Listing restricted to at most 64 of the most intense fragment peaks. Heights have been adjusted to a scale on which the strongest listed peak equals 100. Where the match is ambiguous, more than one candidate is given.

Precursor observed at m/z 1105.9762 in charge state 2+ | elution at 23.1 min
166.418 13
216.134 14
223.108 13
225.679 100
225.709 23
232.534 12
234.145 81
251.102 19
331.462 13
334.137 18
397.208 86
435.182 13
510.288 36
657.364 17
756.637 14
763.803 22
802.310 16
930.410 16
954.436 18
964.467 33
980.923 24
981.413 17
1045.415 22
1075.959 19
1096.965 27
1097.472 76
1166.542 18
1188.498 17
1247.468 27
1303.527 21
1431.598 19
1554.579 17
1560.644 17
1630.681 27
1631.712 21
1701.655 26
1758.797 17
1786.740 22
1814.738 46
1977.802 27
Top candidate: YSTTQAQQDSDGSYFLYSK with a sodium ion in place of a proton (+21.982 Da); the site is not settled
Certainty: 0.90
Fragment annotation:
166.418 13 unknown
216.134 14 y2-H2O
223.108 13 a2
225.679 100 unknown
225.709 23 unknown
232.534 12 unknown
234.145 81 y2
251.102 19 b2
331.462 13 unknown
334.137 18 b3-H2O
397.208 86 y3
435.182 13 b4-H2O
510.288 36 y4
657.364 17 y5
756.637 14 unknown
763.803 22 unknown
802.310 16 unknown
930.410 16 y16²⁺
954.436 18 unknown
964.467 33 y8
980.923 24 y17²⁺
981.413 17 unknown
1045.415 22 b9
1075.959 19 unknown
1096.965 27 precursor-H2O²⁺
1097.472 76 precursor-NH3²⁺
1166.542 18 y10
1188.498 17 unknown
1247.468 27 b11
1303.527 21 y11
1431.598 19 y12
1554.579 17 b14
1560.644 17 unknown
1630.681 27 y14
1631.712 21 unknown
1701.655 26 b15
1758.797 17 unknown
1786.740 22 a16
1814.738 46 b16
1977.802 27 b17

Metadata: For digestion, trypsin was used. Instrument: Orbitrap Exploris 240; fragmentation: HCD.